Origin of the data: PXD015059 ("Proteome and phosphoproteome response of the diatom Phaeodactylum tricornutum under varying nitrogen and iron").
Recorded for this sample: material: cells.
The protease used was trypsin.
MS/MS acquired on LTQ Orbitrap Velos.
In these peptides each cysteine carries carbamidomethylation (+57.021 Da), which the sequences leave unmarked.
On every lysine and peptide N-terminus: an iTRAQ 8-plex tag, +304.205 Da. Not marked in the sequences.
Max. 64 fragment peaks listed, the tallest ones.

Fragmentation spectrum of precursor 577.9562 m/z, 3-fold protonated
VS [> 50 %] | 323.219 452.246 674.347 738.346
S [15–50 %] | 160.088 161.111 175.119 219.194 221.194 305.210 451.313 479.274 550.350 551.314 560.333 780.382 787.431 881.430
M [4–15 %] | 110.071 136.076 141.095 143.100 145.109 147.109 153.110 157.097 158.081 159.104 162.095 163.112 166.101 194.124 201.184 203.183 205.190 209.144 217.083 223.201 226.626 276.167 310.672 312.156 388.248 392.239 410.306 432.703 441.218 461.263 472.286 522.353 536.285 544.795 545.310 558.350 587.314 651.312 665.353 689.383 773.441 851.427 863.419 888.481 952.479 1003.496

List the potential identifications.
M(ox)VNDTISDM(ox)LTR [0.99]

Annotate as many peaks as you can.
175.12 → y1
276.17 → y2
305.21 → intact tag
452.25 → b1
472.29 → y4-CH4SO
536.29 → y4
551.31 → b2
587.31 → y5-CH4SO
651.31 → y5
665.35 → b3
674.35 → y6-CH4SO
738.35 → y6
780.38 → b4
787.43 → y7-CH4SO
851.43 → y7
863.42 → b5-H2O
881.43 → b5
888.48 → y8-CH4SO
952.48 → y8

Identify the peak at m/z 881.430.
m/z 881.430 = b5; the first 5 residues (MVNDT), charge 1+.

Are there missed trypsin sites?
No missed sites.

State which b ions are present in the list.
b1, b2, b3, b4 and b5.

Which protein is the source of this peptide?
Small ribosomal subunit protein uS8c (rps8, A0T0J2), residues 1 to 12.